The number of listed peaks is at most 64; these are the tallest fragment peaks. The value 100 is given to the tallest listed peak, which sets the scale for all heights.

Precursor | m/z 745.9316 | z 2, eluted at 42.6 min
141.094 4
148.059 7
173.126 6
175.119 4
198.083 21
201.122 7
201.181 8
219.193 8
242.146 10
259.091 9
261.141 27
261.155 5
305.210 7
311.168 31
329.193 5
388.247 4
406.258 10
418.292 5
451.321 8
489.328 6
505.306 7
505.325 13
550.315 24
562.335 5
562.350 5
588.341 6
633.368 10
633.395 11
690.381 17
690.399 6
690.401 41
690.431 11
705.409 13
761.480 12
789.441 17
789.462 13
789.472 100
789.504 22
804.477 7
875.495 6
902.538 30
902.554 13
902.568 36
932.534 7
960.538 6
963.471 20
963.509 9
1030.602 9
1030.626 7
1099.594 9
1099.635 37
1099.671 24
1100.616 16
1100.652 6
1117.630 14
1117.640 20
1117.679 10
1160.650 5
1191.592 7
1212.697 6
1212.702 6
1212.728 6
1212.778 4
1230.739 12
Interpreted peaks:
- y1 +E, 148.059
- y2 +I, 261.141
- b1 +(itraq8)-T, 406.258
- b2 +V, 505.325
- b3 +G, 562.350
- b4 +A, 633.395
- b5 +G, 690.401
- b6 +V, 789.472
- b7 +I, 902.568
- b8 +Q, 1030.626
- b9 +S, 1117.640
- b10 +I, 1230.739
- b9-H2O, 1099.635
- b9-NH3, 1100.616
- b10-H2O, 1212.728
- a6, 761.480
- int SI-CO, 173.126
- int SI, 201.122
- int IQ, 242.146
- intact tag, 305.210
Candidate peptides:
1. (itraq8)-TVGAGVIQSIIE, probability 99%
Chemical formula: C59[13C]7H115N16[15N]O21
Calculated mass: 1489.8659 Da

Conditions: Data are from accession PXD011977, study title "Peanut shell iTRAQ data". The origin of the sample is Arachis hypogaea. Sample conditions: run type: fraction series; material: shell; extract: high-pH reversed-phase peptide fraction; itraq channels: mixed treatment conditions. The protease here was trypsin. Run on TripleTOF 5600.